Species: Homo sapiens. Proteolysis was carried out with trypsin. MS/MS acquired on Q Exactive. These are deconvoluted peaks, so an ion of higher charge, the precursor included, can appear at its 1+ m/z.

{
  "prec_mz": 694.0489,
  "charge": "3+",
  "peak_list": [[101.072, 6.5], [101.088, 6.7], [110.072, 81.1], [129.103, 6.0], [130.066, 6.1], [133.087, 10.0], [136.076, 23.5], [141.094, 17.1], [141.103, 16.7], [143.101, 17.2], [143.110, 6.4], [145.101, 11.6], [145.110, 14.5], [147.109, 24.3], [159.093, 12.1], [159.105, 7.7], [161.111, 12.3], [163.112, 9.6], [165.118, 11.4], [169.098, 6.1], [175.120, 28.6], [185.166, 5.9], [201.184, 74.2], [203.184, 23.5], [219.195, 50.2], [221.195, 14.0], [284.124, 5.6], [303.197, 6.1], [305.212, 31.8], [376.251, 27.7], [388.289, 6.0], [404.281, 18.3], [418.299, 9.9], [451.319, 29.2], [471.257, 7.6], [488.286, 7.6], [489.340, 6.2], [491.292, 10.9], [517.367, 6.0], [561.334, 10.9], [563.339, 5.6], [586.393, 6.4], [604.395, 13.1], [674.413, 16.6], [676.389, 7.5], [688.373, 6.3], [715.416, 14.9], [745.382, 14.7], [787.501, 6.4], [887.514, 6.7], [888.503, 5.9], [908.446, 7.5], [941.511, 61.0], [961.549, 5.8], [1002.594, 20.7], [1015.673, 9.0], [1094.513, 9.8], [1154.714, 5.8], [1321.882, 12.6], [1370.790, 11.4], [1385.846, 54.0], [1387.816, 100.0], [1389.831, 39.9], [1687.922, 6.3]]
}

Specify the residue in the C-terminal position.
Arginine, R.

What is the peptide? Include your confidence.
(itraq8)-AQGLLSAGHPEGEQIIR
Match probability: 0.99
Competing matches: none found

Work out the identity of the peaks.
* 101.072 = Q immonium
* 110.072 = H immonium
* 175.120 = y1
* 284.124 = int PEG
* 305.212 = whole tag
* 376.251 = b1
* 471.257 = y8++
* 561.334 = b3
* 674.413 = b4
* 688.373 = parent-NH3+++
* 715.416 = y6
* 787.501 = b5
* 941.511 = y8
* 1002.594 = b8